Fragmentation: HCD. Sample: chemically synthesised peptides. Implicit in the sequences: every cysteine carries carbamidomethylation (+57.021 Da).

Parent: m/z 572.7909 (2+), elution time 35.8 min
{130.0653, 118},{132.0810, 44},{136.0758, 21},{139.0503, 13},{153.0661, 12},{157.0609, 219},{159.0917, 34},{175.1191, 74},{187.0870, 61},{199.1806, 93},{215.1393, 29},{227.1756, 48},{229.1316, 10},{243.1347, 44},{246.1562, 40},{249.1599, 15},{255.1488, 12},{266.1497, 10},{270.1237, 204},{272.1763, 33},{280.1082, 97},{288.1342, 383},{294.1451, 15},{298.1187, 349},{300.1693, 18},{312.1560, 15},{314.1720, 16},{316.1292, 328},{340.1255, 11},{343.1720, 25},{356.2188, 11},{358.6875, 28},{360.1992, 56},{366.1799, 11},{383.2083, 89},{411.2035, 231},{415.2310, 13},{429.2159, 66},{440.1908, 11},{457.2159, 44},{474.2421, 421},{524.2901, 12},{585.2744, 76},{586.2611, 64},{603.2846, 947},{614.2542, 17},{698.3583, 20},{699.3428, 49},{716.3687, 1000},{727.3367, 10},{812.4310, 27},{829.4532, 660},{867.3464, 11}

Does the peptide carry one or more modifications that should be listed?
No reportable modification.

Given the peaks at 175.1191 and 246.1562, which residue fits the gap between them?
Here the gap is 71.0371, a match for alanine (A) with its residue mass of 71.0371.

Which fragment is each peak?
y1 +R: 175.1191
y2 +A: 246.1562
y3 +N: 360.1992
y4 +N: 474.2421
y5 +E: 603.2846
y6 +L: 716.3687
y6²⁺: 358.6875
y7 +L: 829.4532
y7²⁺: 415.2310
b2 +EW: 316.1292
b3 +L: 429.2159
y2-NH3: 229.1316
y3-NH3: 343.1720
y4-NH3: 457.2159
y5-H2O: 585.2744
y5-NH3: 586.2611
y6-H2O: 698.3583
y6-NH3: 699.3428
y7-NH3: 812.4310
b2-H2O: 298.1187
b3-H2O: 411.2035
b4-H2O: 524.2901
a2: 288.1342
internal-LL-CO: 199.1806
internal-LE-CO: 215.1393
internal-LL: 227.1756
internal-LE: 243.1347
internal-WL-CO: 272.1763
internal-WL: 300.1693
internal-LLE: 356.2188
immonium W: 159.0917

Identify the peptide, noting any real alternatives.
EWLLENNAR
Probability correct: 99%